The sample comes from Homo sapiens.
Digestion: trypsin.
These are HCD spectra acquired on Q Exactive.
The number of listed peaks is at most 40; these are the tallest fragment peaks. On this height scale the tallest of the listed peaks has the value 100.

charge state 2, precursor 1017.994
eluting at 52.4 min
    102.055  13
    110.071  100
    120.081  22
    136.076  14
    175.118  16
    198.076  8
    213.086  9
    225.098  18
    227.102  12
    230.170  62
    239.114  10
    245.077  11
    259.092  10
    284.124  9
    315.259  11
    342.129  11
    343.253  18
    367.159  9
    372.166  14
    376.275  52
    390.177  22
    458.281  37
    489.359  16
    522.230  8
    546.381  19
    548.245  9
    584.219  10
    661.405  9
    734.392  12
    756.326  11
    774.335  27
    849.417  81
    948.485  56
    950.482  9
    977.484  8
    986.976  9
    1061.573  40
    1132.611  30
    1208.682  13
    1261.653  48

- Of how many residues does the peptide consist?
  16 amino acid residues.

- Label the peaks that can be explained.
  - 390.177: y3
- 548.245: y5
- 774.335: y7
- 343.253: b1
- 458.281: b2
- 734.392: b4
- 849.417: b5
- 948.485: b6
- 1061.573: b7
- 1132.611: b8
- 1261.653: b9
- 372.166: y3-H2O
- 756.326: y7-H2O
- 315.259: a1
- 225.098: HS internal
- 227.102: EP internal
- 239.114: TH internal
- 245.077: ED internal
- 284.124: PEG internal
- 522.230: PEGTH internal
- 102.055: imm E
- 110.071: imm H
- 120.081: imm F
- 230.170: cleaved tag

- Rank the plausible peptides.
  (tmt)-IDFEDVIAEPEGTHSF
Estimated confidence: very high, 99%

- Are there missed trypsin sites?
  Zero.

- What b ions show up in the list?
  b1, b2, b4, b5, b6, b7, b8 and b9.